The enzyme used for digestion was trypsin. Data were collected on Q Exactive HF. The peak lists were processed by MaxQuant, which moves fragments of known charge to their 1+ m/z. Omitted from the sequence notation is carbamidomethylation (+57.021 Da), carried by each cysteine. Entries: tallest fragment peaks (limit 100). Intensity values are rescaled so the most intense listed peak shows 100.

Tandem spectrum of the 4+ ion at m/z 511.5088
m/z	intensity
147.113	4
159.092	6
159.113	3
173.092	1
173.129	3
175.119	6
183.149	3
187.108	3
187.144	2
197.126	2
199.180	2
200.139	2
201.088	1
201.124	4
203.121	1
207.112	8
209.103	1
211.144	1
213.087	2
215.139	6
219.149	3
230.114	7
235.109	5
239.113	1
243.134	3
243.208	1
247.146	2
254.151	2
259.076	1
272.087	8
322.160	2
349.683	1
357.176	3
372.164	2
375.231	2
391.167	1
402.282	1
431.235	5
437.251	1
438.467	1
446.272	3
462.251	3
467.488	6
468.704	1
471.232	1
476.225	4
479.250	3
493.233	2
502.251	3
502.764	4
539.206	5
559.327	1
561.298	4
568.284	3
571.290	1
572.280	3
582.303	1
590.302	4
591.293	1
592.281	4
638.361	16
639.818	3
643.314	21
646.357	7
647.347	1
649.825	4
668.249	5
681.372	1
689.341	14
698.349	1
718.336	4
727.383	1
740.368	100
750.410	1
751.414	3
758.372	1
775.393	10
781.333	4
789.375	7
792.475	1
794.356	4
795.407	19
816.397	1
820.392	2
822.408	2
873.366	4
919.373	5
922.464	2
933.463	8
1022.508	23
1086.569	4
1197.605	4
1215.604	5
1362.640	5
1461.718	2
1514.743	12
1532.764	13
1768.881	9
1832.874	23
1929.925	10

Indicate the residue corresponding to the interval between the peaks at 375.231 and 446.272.
The difference is 71.041, which corresponds to alanine (A), residue mass 71.037.

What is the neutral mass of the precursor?
Neutral mass: 2042.006 Da; formula: (m/z − 1.00728) × 4.

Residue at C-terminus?
That is arginine (R).

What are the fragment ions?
{"1832.87": "y15", "795.41": "y7", "1929.93": "y16", "1768.88": "y15-CH4SO", "175.12": "y1", "1362.64": "y11", "1215.60": "y10", "561.30": "y5", "1086.57": "y9", "1197.61": "y10-H2O", "446.27": "y4", "462.25": "y8(2+)", "183.15": "a2", "375.23": "y3", "1461.72": "y12", "582.30": "b5", "211.14": "b2", "681.37": "b6", "349.68": "y6(2+)"}

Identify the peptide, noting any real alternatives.
LPHAYVM(+15.99)EYKPHDASLR (confident, 99%)

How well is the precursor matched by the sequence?
Expected m/z 511.5084; deviation +0.8 ppm.

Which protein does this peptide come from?
Eukaryotic translation initiation factor NCBP (NCBP, Q9FK59), residues 193 to 209 (not unique: other genes encoding it, 2).

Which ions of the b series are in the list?
b2, b5 and b6.